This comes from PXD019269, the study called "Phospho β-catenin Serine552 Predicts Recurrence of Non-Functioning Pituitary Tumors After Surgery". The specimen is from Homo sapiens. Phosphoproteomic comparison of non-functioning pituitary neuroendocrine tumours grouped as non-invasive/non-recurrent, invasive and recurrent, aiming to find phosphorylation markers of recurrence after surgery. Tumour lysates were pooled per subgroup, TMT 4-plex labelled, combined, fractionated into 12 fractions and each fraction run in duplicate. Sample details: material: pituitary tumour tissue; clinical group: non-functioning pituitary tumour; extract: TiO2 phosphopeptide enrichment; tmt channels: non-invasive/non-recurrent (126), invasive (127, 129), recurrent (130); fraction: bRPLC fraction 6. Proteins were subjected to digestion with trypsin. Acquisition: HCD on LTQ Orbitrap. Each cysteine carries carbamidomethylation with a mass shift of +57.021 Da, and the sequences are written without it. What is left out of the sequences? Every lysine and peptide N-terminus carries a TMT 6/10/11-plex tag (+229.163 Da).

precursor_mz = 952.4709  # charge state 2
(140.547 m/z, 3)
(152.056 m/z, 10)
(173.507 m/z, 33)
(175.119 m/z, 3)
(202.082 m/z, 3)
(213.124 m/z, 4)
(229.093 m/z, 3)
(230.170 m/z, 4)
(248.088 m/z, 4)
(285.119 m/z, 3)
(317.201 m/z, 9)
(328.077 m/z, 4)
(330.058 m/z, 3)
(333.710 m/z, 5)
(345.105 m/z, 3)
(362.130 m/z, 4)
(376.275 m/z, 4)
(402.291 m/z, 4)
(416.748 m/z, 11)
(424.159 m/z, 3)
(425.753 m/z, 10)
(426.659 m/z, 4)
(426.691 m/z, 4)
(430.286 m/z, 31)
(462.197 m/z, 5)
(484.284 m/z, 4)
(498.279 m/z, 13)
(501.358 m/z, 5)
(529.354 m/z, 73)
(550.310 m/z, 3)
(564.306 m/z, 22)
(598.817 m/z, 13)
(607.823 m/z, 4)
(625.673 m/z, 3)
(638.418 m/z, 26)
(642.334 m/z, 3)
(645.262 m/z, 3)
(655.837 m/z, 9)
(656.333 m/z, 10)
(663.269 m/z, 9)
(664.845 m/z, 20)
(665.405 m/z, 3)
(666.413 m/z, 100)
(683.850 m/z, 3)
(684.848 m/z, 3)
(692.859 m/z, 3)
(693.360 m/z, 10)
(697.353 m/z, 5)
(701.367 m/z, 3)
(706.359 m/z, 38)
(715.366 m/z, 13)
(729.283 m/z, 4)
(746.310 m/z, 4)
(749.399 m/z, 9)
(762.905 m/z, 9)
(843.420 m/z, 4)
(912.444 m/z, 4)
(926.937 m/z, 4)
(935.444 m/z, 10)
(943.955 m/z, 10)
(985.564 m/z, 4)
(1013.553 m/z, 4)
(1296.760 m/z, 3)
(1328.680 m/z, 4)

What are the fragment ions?
666.413: b(4)+, 529.354: b(3)+, 706.359: b(11)-H2O++, 430.286: b(2)+, 638.418: a(4)+, 564.306: b(8)++, 664.845: b(10)++, 598.817: b(9)-H2O++, 498.279: b(7)-H2O++, 715.366: b(11)++, 656.333: b(10)-NH3++, 943.955: prec-NH3++, 663.269: internal-PSYNSN, 655.837: b(10)-H2O++, 317.201: b(1)+, 762.905: b(12)-H2O++, 462.197: internal-PSYN, 501.358: a(3)+, 402.291: a(2)+, 607.823: b(9)++, 1013.553: b(7)+, 1328.680: b(10)+, 230.170: whole tag, 248.088: y(2)+, 985.564: a(7)+, 362.130: y(3)+, 345.105: y(3)-NH3+, 229.093: internal-NN, 202.082: internal-NS

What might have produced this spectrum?
SIVHPSYNSNTLNND
Probability: 0.99

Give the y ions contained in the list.
y2 and y3.

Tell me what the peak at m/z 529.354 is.
For m/z 529.354, the assignment is b(3)+: the first 3 residues (SIV), charge 1+.